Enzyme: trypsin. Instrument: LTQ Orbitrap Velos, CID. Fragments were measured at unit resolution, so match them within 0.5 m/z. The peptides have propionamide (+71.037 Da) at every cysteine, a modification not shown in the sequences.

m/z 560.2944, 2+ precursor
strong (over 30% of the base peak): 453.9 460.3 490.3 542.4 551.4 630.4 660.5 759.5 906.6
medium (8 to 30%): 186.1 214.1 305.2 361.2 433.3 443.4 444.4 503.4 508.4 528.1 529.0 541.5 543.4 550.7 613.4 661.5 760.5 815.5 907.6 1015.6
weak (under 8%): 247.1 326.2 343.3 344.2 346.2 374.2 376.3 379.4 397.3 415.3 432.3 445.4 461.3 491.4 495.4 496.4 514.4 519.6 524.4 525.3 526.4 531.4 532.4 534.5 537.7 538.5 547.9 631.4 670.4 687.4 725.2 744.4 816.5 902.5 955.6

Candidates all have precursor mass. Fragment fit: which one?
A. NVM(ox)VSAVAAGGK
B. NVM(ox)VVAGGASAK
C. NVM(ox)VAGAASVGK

B, that is, NVM(ox)VVAGGASAK. How many b and y ions match? 8 for A, 17 for B and 11 for C.

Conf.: 0.99
Assigned peaks: a2 (186.1), b2 (214.1), y3 (305.2), b3-18 (343.3), b3-17 (344.2), b3 (361.2), y4 (376.3), y5-18 (415.3), a4 (432.3), y5 (433.3), b4-17 (443.4), y10^2 (453.9), b4 (460.3), b4 13C (461.3), y6 (490.3), y6 13C (491.4), y11^2 (503.4), a5 (531.4), b5-18 (541.5), parent-18^2 (551.4), b6-17 (613.4), b6 (630.4), b6 13C (631.4), y8 (660.5), y8 13C (661.5), b7-17 (670.4), b7 (687.4), b8 (744.4), y9 (759.5), y9 13C (760.5), b9 (815.5), b9 13C (816.5), b10 (902.5), y10 (906.6), y10 13C (907.6), b11-18 (955.6)